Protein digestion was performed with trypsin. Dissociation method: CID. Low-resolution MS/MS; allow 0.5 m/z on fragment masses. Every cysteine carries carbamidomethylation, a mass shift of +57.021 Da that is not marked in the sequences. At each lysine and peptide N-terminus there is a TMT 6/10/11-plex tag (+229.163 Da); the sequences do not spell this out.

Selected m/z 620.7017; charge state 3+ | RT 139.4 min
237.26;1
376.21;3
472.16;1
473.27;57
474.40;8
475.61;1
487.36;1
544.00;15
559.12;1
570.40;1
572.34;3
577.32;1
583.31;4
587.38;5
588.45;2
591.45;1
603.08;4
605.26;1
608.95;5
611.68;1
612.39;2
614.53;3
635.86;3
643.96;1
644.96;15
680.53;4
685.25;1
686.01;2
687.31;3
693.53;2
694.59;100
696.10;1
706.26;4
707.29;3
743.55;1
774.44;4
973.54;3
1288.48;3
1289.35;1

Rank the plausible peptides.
{"LFSEPGLLSDVPK": "99%"}

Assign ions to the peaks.
376.21 (y1+), 473.27 (y2+), 474.40 (y2+ isotope), 544.00 (b8++), 572.34 (y3+), 577.32 (b3+), 587.38 (b9++), 635.86 (b10-H2O++), 644.96 (b10++), 687.31 (y4+), 694.59 (b11++), 706.26 (b4+), 774.44 (y5+), 973.54 (b7+)

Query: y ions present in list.
y1, y2, y3, y4 and y5.

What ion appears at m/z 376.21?
The peak at m/z 376.21 belongs to y1+, i.e. the last residue (K), charge 1+.

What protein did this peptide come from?
Neurogenic differentiation factor 2 (NEUROD2, Q15784, Homo sapiens), residues 5 to 17; the same sequence is also encoded elsewhere (other genes: 1).

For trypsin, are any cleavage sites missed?
There are none.